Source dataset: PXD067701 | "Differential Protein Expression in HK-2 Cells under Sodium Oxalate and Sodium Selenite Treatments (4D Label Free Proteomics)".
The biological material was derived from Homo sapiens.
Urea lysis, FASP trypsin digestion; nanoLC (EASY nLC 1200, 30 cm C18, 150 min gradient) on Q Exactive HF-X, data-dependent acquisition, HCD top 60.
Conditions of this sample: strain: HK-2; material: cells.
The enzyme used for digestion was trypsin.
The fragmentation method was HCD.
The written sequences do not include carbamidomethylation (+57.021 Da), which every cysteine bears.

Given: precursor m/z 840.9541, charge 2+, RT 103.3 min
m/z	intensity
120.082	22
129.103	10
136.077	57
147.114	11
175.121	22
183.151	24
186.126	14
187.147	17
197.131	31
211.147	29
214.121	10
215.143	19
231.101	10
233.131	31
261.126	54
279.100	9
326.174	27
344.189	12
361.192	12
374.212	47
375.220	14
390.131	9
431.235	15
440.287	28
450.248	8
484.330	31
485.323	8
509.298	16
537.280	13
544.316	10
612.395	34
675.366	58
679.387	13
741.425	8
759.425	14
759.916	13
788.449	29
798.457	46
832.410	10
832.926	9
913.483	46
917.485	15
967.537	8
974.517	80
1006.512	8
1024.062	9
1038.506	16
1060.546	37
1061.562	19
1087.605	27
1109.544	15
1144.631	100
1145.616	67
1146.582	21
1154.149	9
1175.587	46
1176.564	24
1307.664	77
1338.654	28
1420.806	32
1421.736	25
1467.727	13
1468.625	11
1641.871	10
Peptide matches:
1. YPLYGLGELPQGFAR | 99%
Modifications: none
Calculated mass: 1679.8671 Da
Cleavages seen: 11 of 14
Measured neutral mass: 1679.894 Da
Fragment annotation: 175.121 y1, 450.248 y4, 675.366 y6, 788.449 y7, 917.485 y8, 974.517 y9, 1087.605 y10, 1144.631 y11, 759.425 y14(2+), 261.126 b2, 374.212 b3, 537.280 b4, 375.220 y3-H2O, 233.131 a2, 183.151 int PL-CO, 211.147 int PL, 431.235 int PLYG, 544.316 int PLYGL, 120.082 immonium F, 136.077 immonium Y